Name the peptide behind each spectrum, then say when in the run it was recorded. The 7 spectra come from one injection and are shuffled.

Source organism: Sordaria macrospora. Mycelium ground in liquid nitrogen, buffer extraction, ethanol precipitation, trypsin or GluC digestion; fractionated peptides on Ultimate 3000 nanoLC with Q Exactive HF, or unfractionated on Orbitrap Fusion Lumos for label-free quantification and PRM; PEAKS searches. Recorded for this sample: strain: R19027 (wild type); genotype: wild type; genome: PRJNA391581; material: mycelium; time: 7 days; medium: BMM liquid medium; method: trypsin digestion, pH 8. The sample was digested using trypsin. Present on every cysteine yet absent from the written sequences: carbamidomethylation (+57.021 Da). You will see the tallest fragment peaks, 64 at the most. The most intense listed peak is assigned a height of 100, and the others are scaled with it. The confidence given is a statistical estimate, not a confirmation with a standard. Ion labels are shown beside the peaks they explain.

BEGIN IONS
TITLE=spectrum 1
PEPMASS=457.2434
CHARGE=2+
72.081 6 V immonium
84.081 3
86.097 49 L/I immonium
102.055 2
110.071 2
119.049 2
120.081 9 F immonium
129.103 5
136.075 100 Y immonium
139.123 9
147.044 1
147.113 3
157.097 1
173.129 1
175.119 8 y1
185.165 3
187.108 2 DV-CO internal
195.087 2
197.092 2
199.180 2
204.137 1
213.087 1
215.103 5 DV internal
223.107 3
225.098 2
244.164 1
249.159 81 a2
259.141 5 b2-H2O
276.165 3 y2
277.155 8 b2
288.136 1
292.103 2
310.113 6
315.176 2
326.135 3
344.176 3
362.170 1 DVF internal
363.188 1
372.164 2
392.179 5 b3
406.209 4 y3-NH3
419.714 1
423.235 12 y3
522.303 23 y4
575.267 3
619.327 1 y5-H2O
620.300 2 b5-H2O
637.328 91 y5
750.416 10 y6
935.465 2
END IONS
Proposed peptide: YIDVFTR, confident, 99%
Retention time: 42.3 min

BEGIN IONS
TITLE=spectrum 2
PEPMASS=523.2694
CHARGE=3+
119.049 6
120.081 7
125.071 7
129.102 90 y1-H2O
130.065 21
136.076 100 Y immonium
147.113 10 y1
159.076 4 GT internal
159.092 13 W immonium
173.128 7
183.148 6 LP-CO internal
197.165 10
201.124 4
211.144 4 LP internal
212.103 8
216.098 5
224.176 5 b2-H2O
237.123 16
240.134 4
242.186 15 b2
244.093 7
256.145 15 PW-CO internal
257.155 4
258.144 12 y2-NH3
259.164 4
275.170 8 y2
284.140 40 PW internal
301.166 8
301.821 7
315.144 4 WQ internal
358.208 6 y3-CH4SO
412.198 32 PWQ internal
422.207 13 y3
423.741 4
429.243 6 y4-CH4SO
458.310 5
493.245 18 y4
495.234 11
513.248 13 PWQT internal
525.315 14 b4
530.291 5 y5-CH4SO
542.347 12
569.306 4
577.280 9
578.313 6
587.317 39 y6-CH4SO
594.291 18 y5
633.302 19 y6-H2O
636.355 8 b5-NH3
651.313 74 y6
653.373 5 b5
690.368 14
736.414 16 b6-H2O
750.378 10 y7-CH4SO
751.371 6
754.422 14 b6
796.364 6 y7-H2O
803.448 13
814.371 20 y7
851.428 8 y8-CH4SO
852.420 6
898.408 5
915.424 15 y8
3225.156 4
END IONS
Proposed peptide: KLPWQTYGTAM(+15.99)QK, confident, 99%
Retention time: 31.5 min

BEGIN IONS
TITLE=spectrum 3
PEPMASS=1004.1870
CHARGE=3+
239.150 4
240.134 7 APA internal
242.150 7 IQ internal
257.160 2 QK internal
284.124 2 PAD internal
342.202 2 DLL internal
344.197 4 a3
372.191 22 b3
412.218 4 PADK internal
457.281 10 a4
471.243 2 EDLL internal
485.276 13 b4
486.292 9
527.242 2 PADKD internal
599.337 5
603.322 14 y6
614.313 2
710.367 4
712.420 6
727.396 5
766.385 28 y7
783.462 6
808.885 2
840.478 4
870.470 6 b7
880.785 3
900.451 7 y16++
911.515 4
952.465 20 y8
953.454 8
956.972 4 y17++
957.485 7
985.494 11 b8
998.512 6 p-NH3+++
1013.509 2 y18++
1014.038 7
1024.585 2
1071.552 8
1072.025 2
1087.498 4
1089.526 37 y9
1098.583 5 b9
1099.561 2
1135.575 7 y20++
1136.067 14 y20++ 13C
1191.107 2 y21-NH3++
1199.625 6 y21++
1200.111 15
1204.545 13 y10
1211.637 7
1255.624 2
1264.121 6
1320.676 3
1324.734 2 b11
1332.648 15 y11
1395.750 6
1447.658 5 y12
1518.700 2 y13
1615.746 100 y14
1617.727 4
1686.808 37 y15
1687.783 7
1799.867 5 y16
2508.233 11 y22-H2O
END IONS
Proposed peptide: (-17.03)-QFIIQKEDLLLAPADKDHWYGGVQSR, confident, 99%
Retention time: 75.4 min

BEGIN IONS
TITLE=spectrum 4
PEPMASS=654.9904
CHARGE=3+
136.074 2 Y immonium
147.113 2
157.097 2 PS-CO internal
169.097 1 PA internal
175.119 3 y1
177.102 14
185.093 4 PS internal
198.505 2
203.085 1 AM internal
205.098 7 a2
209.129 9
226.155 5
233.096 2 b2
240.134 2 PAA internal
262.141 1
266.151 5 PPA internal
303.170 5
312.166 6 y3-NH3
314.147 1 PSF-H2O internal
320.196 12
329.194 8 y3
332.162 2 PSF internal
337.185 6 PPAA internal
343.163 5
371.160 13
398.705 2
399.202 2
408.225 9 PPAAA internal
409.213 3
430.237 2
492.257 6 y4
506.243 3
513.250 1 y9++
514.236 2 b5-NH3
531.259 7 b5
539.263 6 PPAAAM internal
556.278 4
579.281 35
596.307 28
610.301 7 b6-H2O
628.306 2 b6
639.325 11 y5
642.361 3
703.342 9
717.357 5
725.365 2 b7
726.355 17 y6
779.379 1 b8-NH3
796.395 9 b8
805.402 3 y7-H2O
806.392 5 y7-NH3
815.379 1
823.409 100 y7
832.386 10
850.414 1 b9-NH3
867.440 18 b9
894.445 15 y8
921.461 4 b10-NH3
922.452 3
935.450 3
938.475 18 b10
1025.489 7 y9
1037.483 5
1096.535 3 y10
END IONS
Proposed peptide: MTANLPPAAAMAPSFYPGR, confident, 99%
Retention time: 71.6 min

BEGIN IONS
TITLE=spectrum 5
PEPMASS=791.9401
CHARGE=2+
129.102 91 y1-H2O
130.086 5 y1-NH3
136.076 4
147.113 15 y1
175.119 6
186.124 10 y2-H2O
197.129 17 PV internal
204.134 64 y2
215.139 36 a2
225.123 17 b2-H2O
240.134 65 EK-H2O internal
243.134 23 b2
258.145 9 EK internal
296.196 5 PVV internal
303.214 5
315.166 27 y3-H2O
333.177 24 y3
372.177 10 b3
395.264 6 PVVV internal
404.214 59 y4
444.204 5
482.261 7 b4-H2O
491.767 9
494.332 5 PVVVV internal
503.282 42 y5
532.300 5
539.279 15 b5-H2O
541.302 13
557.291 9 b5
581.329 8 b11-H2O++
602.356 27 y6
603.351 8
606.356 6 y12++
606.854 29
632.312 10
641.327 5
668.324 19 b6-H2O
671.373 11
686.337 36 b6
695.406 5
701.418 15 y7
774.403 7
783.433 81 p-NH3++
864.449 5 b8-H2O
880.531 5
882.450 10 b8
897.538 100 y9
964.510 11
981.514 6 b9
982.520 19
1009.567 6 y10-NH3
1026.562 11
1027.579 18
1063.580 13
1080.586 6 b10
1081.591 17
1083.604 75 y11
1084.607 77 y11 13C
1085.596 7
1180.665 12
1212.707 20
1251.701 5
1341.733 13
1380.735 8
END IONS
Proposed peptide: ELEKGEPVVVVAEGK, confident, 99%
Retention time: 33.4 min

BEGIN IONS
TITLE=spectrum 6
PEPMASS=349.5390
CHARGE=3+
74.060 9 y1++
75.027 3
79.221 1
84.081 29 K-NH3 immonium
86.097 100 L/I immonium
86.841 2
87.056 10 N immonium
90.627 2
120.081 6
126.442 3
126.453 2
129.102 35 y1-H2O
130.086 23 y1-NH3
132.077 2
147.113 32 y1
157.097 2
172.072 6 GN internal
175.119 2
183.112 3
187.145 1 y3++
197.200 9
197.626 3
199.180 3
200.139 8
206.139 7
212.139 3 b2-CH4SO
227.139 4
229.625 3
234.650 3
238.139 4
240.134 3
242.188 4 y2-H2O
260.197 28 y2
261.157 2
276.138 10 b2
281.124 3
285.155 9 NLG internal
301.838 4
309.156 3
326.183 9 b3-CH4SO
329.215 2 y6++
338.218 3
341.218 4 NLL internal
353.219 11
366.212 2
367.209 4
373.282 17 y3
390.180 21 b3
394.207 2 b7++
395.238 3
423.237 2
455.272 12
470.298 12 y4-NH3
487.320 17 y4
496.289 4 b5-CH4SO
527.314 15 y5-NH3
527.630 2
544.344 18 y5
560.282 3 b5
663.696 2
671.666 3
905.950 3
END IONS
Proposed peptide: M(+15.99)KNLGNLLK, confident, 99%
Retention time: 19.5 min

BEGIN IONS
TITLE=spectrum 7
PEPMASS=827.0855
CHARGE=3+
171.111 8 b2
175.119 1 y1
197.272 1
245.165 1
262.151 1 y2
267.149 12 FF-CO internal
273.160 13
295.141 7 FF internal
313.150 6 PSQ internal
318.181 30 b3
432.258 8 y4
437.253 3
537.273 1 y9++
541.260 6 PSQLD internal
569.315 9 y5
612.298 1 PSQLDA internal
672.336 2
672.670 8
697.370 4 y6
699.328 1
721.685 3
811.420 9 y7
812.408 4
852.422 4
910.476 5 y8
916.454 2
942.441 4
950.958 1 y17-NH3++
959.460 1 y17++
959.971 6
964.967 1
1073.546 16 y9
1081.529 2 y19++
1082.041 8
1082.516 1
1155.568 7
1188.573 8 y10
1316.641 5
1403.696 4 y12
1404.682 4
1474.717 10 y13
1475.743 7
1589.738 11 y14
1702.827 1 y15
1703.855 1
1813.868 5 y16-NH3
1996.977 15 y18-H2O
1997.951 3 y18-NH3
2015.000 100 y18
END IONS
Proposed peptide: GIFFPSQLDASKDYVNQHGLSR, confident, 99%
Retention time: 57.6 min